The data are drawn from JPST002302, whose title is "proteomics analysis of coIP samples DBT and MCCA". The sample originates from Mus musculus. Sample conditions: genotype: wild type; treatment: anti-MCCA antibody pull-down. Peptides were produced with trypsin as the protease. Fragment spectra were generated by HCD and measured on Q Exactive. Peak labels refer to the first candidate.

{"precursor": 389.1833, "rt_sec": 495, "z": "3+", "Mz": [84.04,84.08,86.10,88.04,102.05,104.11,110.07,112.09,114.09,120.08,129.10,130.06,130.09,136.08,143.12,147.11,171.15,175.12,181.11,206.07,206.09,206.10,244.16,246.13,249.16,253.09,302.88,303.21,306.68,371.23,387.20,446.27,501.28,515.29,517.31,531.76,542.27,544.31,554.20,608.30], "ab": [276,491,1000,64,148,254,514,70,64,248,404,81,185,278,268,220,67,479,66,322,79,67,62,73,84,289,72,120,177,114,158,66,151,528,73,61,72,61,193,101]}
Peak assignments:
K-NH3 immonium	84.08
D immonium	88.04
H immonium	110.07
R-NH3 immonium	112.09
y1-H2O	129.10
y1-NH3	130.09
y1	147.11
b2	253.09
y2	303.21
y5 2+	306.68
y4	515.29
b4	554.20
Plausible peptides:
#1 HDWDPPDRK (0.99)
Formula: C51H72N16O16
Precursor mass error: -2.7 ppm
Cleavages seen: 5 of 8
Protein: Sorbin and SH3 domain-containing protein 2 (Sorbs2, Q3UTJ2)
Location: 271-279
Taxon: Mus musculus
Precursor neutral mass: 1164.528 Da
Residues whose order the peaks leave open: H1-D2, W3-D4, P6-D7